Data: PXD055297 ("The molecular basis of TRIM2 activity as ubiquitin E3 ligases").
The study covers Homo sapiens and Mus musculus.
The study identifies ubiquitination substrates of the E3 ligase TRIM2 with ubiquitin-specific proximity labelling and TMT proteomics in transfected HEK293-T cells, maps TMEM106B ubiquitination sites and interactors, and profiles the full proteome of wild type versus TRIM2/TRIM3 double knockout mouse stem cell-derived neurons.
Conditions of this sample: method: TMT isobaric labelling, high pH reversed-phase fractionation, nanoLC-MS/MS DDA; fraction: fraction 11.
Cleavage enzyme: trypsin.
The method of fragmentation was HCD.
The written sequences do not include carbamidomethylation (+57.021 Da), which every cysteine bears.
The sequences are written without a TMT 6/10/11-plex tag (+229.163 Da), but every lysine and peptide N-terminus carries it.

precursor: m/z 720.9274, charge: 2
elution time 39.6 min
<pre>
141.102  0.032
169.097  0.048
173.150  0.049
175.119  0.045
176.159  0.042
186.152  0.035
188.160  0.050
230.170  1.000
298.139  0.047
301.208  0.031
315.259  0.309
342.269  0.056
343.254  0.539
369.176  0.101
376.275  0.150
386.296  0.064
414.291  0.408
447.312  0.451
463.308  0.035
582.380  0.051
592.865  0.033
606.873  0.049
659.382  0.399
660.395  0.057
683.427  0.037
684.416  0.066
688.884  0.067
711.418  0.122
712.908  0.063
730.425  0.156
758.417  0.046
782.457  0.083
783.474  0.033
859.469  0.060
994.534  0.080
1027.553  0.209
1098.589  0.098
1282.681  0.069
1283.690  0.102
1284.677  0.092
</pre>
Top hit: IAPAEAPDAK, probability 0.99
Calculated monoisotopic mass: 1439.8390 Da; Precursor error: +0.9 ppm; Precursor neutral mass: 1439.840 Da; Residues whose order the peaks leave open: P3-A4, P7-D8
What each peak is: 376.28 [y1 +K] | 447.31 [y2 +A] | 659.38 [y4 +PD] | 730.43 [y5 +A] | 859.47 [y6 +E] | 1027.55 [y8 +PA] | 1098.59 [y9 +A] | 343.25 [b1 +I] | 414.29 [b2 +A] | 582.38 [b4 +PA] | 711.42 [b5 +E] | 782.46 [b6 +A] | 994.53 [b8 +PD] | 315.26 [a1] | 386.30 [a2] | 683.43 [a5] | 141.10 [int AP-CO] | 169.10 [int AP] | 298.14 [int PAE] | 369.18 [int APAE] | 230.17 [intact tag]